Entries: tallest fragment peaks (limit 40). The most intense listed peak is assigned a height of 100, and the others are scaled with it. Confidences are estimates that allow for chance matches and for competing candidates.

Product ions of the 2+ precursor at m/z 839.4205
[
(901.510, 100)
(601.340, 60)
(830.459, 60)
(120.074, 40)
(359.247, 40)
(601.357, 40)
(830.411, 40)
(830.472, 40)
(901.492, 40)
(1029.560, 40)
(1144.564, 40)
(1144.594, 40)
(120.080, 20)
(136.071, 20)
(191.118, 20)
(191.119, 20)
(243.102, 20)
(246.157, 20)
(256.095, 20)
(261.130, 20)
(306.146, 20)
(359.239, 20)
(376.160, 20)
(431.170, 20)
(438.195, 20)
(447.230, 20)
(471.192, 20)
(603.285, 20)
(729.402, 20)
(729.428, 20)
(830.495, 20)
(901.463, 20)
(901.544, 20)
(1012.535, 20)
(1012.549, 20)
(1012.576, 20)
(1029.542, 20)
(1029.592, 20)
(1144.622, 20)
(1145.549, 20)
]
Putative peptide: FASDLDQATQNQLAR
Reliability: 99%
Runners-up: none in contention
Intensity explained: 35%
Cleavages seen: 9 of 14
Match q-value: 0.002
Protein: ATP synthase subunit alpha, chloroplastic (atpA, P26526)
Location: 399-413
Organism: Chlamydomonas reinhardtii
Termini: one end was not made by the enzyme
Peak assignments: 120.080: imm(F), 191.118: a2, 246.157: y2, 306.146: b3, 359.239: y3, 601.340: y5, 729.402: y6, 830.411: precursor-H2O^2, 830.459: y7, 901.492: y8, 1012.535: y9-NH3, 1029.542: y9, 1144.564: y10

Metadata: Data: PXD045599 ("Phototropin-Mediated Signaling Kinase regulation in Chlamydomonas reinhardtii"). Organism of origin: Chlamydomonas reinhardtii. enzyme=trypsin. The experiment used TripleTOF 5600 as its mass spectrometer.